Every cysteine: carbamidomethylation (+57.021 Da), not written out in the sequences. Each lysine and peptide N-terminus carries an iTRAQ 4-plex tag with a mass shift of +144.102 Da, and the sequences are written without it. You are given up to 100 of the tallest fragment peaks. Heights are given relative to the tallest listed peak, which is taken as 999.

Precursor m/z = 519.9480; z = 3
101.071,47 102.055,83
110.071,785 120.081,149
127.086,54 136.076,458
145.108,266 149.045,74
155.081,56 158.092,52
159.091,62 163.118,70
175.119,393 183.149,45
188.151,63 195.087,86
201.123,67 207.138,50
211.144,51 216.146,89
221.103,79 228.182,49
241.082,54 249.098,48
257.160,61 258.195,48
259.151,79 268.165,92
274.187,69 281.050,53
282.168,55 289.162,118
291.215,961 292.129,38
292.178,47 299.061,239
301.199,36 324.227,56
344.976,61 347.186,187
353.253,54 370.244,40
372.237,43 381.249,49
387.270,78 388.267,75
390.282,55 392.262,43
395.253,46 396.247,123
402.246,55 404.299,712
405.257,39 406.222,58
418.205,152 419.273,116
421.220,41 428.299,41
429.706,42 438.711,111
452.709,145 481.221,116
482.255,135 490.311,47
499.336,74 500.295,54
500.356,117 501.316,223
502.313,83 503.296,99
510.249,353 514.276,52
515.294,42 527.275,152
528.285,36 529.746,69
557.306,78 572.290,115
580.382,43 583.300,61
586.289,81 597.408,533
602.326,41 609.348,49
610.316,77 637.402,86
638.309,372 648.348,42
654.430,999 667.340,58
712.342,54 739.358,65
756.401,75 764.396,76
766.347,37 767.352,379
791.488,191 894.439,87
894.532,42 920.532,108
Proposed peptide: AMYQEHGPLLVR
Certainty: 0.99
Molecular formula: C67[13C]3H112N19[15N]O18S | Theoretical neutral mass: 1556.8255 Da | Bond coverage: 11 of 11 | Protein: Actin-like protein 10 (Actl10, A2AKE7) | Protein's organism: Mus musculus | Precursor neutral mass: 1556.822 Da
Assigned peaks: imm(Q) = 101.071, imm(E) = 102.055, imm(H) = 110.071, int(GP-CO) = 127.086, imm(Y) = 136.076, whole tag = 145.108, int(GP) = 155.081, y1-NH3 = 158.092, y1 = 175.119, int(PL-CO) = 183.149, a1 = 188.151, int(HG) = 195.087, int(PL) = 211.144, b1 = 216.146, y2-NH3 = 257.160, int(GPL) = 268.165, y2 = 274.187, int(YQ) = 292.129, int(PLL) = 324.227, b2 = 347.186, y3-NH3 = 370.244, int(GPLL) = 381.249, y3 = 387.270, y7++ = 396.247, b6++ = 452.709, b7++ = 481.221, a3 = 482.255, y4 = 500.356, b3 = 510.249, precursor-NH3+++ = 514.276, b8++ = 529.746, y5-NH3 = 580.382, b9++ = 586.289, y5 = 597.408, a4 = 610.316, y6-NH3 = 637.402, b4 = 638.309, y6 = 654.430, a5 = 739.358, b5 = 767.352, y7 = 791.488, y8 = 920.532

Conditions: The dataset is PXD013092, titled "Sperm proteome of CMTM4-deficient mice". The analysed material came from Mus musculus. Recorded for this sample: material: sperm; itraq mix: Cmtm4 knockout and wild type. Enzyme: trypsin. Spectra were acquired on Q Exactive.